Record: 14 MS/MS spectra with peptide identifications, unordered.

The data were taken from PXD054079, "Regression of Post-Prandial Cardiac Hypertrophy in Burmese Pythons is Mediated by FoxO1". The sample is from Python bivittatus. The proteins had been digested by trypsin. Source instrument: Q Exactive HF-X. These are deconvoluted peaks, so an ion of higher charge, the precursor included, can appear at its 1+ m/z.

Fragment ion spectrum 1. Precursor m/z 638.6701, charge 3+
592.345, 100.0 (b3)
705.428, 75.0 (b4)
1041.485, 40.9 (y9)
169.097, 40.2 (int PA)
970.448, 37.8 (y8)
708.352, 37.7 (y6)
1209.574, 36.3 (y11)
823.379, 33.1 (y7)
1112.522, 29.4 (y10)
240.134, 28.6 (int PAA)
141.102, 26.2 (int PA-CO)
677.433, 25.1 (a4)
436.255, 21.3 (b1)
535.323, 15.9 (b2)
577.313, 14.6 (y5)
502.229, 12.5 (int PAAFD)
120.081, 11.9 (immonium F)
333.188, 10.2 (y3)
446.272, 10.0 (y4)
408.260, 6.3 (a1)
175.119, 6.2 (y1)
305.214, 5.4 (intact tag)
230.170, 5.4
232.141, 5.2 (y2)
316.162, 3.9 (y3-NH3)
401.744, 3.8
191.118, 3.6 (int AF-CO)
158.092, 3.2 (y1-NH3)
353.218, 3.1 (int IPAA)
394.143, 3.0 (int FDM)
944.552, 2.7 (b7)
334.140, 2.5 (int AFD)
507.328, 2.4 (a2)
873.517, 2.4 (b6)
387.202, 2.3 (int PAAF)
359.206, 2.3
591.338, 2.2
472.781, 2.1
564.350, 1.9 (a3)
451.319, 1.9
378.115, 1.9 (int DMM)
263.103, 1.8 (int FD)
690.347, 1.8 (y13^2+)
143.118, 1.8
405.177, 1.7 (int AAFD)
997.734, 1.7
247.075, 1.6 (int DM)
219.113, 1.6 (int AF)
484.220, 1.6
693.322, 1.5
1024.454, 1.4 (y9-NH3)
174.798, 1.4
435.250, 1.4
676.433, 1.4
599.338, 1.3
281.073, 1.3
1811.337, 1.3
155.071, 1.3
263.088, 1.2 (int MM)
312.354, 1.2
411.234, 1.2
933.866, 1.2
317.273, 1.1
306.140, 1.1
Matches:
1) (+304.21)-MVGIPAAFDMMLTGR, probability 99%
Monoisotopic mass: 1912.9898 Da
Explained intensity: 94%
Protein's organism: Python bivittatus

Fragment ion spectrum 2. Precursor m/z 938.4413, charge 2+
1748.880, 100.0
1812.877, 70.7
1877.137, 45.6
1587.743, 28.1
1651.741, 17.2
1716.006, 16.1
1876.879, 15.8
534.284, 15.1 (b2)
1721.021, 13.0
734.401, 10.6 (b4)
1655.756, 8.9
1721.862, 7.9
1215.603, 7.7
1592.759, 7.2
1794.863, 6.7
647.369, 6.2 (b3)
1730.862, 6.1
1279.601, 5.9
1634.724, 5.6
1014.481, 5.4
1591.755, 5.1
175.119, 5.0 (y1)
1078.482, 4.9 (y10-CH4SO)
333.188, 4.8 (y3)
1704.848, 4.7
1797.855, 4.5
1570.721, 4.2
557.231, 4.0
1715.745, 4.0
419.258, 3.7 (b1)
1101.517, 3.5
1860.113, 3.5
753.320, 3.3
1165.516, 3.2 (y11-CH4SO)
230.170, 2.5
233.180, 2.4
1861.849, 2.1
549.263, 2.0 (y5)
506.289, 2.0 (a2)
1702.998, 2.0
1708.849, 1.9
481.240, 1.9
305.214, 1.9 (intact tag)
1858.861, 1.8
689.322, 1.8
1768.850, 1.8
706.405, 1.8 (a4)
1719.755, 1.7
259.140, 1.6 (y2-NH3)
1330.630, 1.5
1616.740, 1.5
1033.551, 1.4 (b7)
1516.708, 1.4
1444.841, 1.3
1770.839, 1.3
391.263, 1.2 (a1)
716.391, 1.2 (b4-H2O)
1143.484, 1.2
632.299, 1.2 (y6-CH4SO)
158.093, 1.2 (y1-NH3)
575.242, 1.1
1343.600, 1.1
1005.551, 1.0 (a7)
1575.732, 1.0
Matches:
1) (+304.21)-NDLSPTTM(+15.99)M(+15.99)SEGTR, probability 90%
Monoisotopic mass: 1874.8675 Da
Explained intensity: 14%
Protein's organism: Python bivittatus

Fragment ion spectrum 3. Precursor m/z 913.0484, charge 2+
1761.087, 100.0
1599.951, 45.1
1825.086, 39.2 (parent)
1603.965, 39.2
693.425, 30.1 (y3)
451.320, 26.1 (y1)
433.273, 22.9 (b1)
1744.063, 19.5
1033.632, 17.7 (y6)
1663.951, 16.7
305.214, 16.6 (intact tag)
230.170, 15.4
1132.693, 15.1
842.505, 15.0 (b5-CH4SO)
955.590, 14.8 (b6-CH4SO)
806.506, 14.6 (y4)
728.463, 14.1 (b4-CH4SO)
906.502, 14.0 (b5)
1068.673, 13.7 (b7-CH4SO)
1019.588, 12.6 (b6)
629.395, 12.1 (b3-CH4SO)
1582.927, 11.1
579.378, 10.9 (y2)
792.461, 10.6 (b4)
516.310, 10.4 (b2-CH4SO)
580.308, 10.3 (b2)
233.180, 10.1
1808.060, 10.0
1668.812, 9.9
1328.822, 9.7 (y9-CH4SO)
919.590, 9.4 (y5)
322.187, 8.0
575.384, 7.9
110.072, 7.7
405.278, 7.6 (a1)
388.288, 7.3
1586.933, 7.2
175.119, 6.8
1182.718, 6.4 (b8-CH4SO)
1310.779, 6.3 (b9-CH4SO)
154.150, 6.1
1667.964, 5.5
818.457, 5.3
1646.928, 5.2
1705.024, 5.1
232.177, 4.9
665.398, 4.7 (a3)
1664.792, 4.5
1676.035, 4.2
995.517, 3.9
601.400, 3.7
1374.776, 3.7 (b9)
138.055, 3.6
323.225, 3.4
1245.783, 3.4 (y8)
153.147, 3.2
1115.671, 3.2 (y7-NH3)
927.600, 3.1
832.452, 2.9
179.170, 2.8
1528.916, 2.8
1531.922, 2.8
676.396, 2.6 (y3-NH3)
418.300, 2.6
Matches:
1) (+304.21)-QM(+15.99)IVNLINQK(+304.21), probability 99%
Monoisotopic mass: 1824.0788 Da
Explained intensity: 47%
Protein's organism: Python bivittatus

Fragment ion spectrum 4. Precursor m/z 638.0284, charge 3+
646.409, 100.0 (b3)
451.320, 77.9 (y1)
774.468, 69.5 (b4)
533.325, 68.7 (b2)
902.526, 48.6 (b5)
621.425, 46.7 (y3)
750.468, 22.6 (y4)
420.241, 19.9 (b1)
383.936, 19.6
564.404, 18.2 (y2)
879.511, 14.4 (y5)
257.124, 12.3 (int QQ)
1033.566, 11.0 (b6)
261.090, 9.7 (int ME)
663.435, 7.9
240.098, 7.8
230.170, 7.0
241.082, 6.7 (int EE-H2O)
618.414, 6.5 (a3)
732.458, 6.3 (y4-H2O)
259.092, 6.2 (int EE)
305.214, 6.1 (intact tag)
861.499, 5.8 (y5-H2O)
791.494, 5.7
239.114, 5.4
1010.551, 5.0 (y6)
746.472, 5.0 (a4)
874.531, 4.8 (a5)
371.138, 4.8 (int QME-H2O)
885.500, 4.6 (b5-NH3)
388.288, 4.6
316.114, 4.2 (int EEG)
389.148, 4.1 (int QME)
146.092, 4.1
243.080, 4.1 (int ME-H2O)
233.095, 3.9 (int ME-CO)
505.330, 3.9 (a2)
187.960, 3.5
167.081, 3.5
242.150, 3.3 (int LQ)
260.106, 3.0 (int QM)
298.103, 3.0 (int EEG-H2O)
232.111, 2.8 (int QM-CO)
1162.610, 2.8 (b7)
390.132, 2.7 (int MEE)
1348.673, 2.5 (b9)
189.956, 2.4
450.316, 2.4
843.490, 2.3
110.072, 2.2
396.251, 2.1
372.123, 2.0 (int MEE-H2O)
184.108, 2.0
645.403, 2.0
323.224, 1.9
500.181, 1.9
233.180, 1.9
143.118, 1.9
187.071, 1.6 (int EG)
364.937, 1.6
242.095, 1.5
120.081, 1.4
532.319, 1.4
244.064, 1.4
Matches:
1) (+304.21)-DLLQQMEEGLK(+304.21), probability 99%
Monoisotopic mass: 1911.0632 Da
Explained intensity: 86%
Protein's organism: Python bivittatus

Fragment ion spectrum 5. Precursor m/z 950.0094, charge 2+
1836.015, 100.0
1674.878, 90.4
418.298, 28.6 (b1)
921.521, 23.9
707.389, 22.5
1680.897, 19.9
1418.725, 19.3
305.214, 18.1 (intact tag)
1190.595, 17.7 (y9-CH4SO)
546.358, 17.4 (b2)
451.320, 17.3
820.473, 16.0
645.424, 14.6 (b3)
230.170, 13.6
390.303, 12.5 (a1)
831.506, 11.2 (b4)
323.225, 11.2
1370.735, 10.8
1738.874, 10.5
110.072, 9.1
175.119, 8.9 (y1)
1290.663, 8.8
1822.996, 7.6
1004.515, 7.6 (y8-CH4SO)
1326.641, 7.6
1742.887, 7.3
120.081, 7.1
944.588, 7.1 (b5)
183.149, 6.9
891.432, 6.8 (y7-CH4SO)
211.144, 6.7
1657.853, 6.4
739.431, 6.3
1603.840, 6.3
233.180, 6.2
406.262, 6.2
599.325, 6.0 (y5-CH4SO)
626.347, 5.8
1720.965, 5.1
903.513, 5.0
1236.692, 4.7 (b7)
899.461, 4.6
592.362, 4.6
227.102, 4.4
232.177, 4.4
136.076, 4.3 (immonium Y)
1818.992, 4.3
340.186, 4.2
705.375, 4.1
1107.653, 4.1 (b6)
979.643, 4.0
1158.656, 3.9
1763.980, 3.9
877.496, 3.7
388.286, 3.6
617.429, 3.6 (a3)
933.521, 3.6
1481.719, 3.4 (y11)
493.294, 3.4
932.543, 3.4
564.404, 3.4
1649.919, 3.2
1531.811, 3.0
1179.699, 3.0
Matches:
1) (+304.21)-IQVWLYEQVNM(+15.99)R, probability 99%
Monoisotopic mass: 1898.0045 Da
Explained intensity: 25%
Protein's organism: Python bivittatus

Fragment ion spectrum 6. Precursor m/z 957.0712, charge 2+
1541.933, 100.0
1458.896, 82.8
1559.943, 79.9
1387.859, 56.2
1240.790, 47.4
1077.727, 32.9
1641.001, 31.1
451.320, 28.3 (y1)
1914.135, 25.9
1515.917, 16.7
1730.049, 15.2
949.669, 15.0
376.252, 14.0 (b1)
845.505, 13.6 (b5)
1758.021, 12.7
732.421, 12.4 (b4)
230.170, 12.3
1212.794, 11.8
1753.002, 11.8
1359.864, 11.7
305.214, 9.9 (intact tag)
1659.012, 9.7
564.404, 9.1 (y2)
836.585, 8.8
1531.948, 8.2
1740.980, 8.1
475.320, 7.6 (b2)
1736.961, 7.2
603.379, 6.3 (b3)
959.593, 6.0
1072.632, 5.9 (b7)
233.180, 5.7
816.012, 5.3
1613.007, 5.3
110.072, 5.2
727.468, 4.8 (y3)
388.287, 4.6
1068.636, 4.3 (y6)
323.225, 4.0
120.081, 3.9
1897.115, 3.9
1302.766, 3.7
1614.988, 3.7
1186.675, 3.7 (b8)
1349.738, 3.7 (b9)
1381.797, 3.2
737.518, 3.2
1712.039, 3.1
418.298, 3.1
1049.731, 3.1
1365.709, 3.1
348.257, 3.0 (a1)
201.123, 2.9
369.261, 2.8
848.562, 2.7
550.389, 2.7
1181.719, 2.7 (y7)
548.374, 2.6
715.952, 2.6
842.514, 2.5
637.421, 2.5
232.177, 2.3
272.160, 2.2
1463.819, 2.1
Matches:
1) (+304.21)-AVQELINNYLK(+304.21), probability 90%
Monoisotopic mass: 1912.1279 Da
Explained intensity: 16%
Protein's organism: Python bivittatus

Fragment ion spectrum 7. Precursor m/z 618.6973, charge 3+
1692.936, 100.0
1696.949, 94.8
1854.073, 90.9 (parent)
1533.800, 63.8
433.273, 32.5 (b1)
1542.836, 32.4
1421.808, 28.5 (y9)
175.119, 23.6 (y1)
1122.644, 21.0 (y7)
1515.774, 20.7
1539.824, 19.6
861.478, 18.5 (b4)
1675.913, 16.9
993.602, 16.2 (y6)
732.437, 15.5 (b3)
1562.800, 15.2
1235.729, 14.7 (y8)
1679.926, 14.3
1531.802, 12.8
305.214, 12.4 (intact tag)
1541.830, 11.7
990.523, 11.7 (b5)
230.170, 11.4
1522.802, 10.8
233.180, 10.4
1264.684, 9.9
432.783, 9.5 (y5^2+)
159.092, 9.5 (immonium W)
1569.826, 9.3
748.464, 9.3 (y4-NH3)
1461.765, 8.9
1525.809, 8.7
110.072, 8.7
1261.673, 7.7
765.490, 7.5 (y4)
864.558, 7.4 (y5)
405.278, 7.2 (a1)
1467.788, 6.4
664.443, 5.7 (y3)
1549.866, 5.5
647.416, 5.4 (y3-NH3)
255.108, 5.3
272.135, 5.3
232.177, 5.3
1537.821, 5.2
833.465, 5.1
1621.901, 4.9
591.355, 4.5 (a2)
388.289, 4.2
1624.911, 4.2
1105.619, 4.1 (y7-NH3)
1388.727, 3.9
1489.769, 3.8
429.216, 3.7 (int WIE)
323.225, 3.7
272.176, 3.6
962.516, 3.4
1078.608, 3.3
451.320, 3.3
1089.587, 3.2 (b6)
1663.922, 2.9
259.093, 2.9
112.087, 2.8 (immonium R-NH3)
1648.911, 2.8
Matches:
1) (+304.21)-QWIEEVTGK(+304.21)R, probability 99%
Monoisotopic mass: 1853.0656 Da
Explained intensity: 39%
Protein's organism: Python bivittatus

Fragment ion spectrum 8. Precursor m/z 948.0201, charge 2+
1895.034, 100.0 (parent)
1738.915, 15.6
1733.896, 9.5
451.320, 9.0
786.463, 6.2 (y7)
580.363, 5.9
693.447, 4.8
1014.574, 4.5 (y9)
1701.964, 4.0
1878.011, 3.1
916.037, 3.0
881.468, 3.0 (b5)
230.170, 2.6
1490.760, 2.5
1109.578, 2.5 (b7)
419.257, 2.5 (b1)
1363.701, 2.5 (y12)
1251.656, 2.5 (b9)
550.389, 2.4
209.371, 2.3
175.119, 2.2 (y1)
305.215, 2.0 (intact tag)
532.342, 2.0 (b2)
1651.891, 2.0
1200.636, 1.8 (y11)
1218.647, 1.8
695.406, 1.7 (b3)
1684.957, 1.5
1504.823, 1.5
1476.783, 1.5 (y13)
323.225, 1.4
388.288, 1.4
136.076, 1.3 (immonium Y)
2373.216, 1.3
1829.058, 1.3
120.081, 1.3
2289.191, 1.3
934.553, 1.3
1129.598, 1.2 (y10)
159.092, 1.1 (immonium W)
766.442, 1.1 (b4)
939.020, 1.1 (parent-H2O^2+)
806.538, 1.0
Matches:
1) (+304.21)-NLYADIDAAWVALR, probability 99%
Monoisotopic mass: 1894.0273 Da
Explained intensity: 63%
Protein's organism: Python bivittatus

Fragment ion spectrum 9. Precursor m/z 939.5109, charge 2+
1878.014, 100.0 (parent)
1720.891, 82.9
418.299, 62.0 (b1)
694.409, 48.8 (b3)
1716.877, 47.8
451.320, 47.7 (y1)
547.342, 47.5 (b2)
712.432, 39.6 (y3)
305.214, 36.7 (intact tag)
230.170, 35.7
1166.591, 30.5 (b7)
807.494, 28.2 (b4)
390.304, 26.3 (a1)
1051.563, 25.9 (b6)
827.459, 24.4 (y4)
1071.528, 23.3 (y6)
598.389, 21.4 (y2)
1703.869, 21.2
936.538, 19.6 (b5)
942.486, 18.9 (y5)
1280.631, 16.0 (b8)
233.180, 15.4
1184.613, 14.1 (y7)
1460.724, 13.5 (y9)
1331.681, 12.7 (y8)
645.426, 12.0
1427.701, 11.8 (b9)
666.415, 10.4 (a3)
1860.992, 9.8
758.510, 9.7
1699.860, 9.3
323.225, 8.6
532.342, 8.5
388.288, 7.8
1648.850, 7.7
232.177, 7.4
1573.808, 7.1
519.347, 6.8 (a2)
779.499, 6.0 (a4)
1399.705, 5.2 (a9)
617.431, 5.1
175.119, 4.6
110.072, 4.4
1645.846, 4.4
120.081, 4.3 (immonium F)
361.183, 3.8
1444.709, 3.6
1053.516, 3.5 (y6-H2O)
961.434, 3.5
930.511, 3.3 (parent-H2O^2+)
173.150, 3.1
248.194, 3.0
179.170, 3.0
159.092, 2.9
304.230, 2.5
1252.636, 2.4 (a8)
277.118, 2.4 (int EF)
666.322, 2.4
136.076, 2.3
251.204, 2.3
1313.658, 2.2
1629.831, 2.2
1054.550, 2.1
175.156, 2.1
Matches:
1) (+304.21)-LEFIEDDNFK(+304.21), probability 99%
Monoisotopic mass: 1877.0068 Da
Explained intensity: 67%
Protein's organism: Python bivittatus

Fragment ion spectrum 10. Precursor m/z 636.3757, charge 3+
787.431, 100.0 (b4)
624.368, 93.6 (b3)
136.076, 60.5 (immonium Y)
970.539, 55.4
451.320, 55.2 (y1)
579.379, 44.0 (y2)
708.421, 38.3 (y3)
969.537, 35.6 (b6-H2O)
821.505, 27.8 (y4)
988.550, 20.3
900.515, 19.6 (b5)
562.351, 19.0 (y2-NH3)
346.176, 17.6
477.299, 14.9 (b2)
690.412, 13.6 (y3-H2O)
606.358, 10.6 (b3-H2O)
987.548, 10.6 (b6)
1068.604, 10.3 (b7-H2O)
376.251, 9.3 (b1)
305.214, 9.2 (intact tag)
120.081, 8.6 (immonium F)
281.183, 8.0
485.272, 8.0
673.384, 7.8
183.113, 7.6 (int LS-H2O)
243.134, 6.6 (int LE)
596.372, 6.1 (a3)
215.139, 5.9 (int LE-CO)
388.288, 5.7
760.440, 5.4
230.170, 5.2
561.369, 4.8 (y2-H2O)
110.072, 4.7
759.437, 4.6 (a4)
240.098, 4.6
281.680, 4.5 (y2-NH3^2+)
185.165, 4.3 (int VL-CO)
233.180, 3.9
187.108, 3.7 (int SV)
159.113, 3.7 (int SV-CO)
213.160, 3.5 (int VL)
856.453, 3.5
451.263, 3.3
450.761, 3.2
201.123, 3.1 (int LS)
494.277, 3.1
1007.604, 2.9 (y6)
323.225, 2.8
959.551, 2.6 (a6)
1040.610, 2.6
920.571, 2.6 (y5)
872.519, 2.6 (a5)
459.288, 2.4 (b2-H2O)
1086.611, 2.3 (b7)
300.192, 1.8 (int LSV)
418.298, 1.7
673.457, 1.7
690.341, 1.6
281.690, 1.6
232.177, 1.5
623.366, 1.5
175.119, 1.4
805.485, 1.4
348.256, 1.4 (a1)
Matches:
1) (+304.21)-ATFYLSVLEQK(+304.21), probability 99%
Monoisotopic mass: 1906.1061 Da
Explained intensity: 79%
Protein's organism: Python bivittatus

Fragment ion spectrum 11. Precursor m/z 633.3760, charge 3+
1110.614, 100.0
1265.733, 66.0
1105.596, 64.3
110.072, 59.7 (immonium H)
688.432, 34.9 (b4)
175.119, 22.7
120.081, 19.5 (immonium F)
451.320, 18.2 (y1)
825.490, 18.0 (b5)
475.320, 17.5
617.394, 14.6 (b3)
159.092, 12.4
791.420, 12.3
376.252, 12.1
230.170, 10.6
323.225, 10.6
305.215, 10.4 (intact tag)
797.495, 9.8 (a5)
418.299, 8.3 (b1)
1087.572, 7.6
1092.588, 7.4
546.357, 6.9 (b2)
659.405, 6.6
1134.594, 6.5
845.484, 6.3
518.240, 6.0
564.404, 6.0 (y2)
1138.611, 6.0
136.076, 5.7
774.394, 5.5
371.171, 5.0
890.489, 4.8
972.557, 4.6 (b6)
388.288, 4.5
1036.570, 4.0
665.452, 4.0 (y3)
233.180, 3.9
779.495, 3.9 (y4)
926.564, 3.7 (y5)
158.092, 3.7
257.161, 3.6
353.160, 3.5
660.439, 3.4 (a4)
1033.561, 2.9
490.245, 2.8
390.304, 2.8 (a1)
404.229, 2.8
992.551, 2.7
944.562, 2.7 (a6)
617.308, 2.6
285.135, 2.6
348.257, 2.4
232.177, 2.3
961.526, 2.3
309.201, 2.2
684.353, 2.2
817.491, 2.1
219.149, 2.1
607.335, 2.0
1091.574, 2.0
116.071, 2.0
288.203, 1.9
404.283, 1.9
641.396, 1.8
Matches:
1) (+304.21)-IQAAHFFNTLK(+304.21), probability 99%
Monoisotopic mass: 1897.1071 Da
Explained intensity: 33%
Protein's organism: Python bivittatus

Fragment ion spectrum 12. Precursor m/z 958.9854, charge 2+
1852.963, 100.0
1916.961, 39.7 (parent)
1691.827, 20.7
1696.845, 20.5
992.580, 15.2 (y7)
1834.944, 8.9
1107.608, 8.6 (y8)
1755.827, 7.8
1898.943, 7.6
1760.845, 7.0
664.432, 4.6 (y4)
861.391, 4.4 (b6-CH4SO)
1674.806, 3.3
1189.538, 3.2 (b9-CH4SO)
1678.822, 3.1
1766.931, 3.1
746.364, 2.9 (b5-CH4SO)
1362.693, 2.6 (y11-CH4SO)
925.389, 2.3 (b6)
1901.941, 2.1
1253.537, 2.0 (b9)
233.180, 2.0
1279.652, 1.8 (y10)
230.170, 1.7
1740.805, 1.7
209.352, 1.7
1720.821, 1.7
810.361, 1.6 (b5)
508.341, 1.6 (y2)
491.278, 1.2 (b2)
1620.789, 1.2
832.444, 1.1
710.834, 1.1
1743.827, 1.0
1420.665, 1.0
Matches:
1) (+304.21)-GEM(+15.99)GDDGRDGVGK(+304.21), probability 90%
Monoisotopic mass: 1915.9555 Da
Explained intensity: 32%
Protein's organism: Python bivittatus

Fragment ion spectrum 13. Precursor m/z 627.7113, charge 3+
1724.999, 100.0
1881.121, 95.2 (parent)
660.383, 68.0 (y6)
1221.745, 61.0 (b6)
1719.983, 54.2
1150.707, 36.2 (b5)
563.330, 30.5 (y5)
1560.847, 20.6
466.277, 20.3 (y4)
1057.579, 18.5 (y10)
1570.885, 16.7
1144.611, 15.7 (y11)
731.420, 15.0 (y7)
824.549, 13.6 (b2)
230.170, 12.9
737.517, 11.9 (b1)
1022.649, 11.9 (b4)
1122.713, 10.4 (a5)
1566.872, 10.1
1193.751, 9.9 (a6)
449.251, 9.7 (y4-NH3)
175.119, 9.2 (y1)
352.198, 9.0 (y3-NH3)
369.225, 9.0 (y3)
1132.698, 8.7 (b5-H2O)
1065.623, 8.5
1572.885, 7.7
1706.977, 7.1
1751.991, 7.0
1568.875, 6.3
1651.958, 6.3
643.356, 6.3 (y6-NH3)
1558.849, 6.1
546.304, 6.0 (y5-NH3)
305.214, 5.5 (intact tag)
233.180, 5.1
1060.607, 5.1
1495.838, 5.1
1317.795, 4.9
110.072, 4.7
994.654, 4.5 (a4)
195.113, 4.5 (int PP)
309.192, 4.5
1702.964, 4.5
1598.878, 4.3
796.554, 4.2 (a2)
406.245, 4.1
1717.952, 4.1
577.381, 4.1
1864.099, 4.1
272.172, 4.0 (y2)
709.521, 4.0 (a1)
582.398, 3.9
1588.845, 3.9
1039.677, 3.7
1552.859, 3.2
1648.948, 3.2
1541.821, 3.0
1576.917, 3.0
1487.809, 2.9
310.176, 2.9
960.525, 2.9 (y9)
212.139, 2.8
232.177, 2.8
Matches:
1) (+304.21)-K(+304.21)SPTQAPPPPPR, probability 99%
Monoisotopic mass: 1880.1129 Da
Explained intensity: 59%
Protein's organism: Python bivittatus

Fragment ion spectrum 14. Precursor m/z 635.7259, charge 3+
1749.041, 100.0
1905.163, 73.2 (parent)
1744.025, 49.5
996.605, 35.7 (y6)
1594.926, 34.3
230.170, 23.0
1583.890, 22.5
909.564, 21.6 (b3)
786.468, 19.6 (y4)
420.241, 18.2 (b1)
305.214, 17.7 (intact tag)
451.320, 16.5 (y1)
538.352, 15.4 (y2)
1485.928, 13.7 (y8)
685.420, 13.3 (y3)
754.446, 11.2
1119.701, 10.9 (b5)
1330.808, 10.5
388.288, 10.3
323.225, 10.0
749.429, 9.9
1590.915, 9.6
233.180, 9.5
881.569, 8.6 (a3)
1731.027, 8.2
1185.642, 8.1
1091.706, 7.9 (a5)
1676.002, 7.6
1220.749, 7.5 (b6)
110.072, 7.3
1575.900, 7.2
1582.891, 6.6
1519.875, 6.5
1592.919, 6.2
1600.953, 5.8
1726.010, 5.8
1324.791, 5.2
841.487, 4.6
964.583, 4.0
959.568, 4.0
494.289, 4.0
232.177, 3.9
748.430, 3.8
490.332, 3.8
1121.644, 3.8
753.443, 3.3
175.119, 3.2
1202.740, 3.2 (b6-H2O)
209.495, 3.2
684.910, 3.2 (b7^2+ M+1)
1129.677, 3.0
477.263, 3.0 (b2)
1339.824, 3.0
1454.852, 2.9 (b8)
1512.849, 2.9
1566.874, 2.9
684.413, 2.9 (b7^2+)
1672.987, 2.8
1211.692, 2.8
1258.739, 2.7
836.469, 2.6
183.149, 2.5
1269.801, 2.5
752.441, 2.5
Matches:
1) (+304.21)-DGK(+304.21)PITFSK(+304.21), probability 99%
Monoisotopic mass: 1904.1553 Da
Explained intensity: 40%
Protein's organism: Python bivittatus